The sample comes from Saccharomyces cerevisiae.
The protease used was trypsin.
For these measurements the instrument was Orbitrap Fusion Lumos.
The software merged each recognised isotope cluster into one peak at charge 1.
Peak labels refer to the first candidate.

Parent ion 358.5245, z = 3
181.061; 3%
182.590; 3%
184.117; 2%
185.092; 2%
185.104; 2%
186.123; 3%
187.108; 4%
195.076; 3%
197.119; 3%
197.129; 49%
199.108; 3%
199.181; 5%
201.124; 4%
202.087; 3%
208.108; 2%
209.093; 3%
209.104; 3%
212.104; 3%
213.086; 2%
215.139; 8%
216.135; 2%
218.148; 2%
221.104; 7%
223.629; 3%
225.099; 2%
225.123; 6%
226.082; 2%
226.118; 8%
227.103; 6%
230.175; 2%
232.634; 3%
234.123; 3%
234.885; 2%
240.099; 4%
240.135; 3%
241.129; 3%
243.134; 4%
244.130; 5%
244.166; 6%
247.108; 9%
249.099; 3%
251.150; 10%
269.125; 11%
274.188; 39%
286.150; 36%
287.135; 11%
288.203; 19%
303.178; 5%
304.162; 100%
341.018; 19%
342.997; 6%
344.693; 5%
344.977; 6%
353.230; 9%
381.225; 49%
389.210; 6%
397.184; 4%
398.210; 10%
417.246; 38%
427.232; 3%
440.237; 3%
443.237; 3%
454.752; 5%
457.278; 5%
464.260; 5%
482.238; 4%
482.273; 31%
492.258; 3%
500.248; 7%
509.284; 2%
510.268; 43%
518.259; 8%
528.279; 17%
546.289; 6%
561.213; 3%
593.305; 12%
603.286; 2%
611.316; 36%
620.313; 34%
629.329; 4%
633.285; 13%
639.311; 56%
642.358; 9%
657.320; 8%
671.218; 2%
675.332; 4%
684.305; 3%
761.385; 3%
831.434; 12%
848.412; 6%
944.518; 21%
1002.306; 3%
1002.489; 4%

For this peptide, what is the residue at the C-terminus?
Arginine, i.e. R.

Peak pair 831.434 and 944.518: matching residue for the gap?
The two peaks differ by 113.084; this matches leucine or isoleucine (L/I), residue mass 113.084.

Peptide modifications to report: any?
Negative.

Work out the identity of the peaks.
| m/z | ion |
|---|---|
| 304.162 | y2 +ER |
| 417.246 | y3 +I |
| 546.289 | y4 +E |
| 675.332 | y5 +E |
| 831.434 | y6 +R |
| 944.518 | y7 +L |
| 243.134 | b2 +EL |
| 528.279 | b4 +RE |
| 657.320 | b5 +E |
| 286.150 | y2-18 |
| 287.135 | y2-17 |
| 225.123 | b2-18 |
| 381.225 | b3-18 |
| 510.268 | b4-18 |
| 639.311 | b5-18 |
| 215.139 | a2 |
| 629.329 | a5 |

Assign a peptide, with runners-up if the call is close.
ELREEIER (99%)

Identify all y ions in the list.
y2, y3, y4, y5, y6 and y7.